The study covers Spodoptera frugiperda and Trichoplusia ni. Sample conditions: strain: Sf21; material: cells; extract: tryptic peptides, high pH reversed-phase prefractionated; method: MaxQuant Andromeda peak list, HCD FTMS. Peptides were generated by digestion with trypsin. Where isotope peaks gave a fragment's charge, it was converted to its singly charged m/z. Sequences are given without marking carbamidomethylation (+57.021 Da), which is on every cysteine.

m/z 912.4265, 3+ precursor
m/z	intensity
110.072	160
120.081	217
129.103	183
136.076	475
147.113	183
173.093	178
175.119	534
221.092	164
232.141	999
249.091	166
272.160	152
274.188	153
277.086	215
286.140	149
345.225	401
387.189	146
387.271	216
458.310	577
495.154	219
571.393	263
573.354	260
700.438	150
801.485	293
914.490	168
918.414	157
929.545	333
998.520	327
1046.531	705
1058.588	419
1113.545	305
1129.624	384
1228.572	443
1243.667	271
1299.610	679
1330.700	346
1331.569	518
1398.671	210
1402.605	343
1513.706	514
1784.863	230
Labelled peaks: 1299.610 [y11], 175.119 [y1], 1513.706 [y13], 136.076 [immonium Y], 1228.572 [y10], 998.520 [y8], 1113.545 [y9], 573.354 [y4], 1784.863 [y16], 387.271 [y3], 1398.671 [y12], 221.092 [b2], 110.072 [immonium H], 274.188 [y2], 272.160 [int. VTA], 286.140 [int. AVD], 387.189 [int. TAVD]
Peptide call: YGSGSGQQSVTAVDVADDSNSHWLVR (highly likely, 90%)
Modified residues: none; Theoretical neutral mass: 2734.2583 Da; Precursor mass error: -0.2 ppm; Intensity explained: 40%; Backbone bonds with an ion: 12 of 25; Protein's organism: Spodoptera frugiperda; Precursor neutral mass: 2734.258 Da